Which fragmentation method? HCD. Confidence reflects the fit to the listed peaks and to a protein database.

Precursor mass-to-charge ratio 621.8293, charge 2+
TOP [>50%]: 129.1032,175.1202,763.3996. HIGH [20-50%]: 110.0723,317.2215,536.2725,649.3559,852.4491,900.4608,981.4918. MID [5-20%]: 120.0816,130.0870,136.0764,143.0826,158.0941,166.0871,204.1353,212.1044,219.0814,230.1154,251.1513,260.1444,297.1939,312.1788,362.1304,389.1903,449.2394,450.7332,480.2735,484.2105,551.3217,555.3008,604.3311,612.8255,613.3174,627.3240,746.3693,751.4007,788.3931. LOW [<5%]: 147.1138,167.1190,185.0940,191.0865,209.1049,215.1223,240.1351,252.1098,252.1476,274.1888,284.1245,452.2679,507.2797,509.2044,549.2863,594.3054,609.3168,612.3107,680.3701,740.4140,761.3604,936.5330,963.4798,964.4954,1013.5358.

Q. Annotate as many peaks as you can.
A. {"175.12": "y1", "312.18": "y2", "449.24": "y3", "536.27": "y4", "649.36": "y5", "763.40": "y6", "900.46": "y7", "450.73": "y7²⁺", "1013.54": "y8", "507.28": "y8²⁺", "230.12": "b3", "594.31": "b6", "158.09": "y1-NH3", "746.37": "y6-NH3", "549.29": "y9-NH3²⁺", "212.10": "b3-H2O", "612.83": "precursor-H2O²⁺", "613.32": "precursor-NH3²⁺", "251.15": "int(LH)", "252.11": "int(HN)", "110.07": "H immonium"}

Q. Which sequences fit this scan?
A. AGTLHNLSHHR
P(correct): 99%

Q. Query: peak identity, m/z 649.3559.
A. Assignment for m/z 649.3559: y5, i.e. the last 5 residues (LSHHR), charge 1+.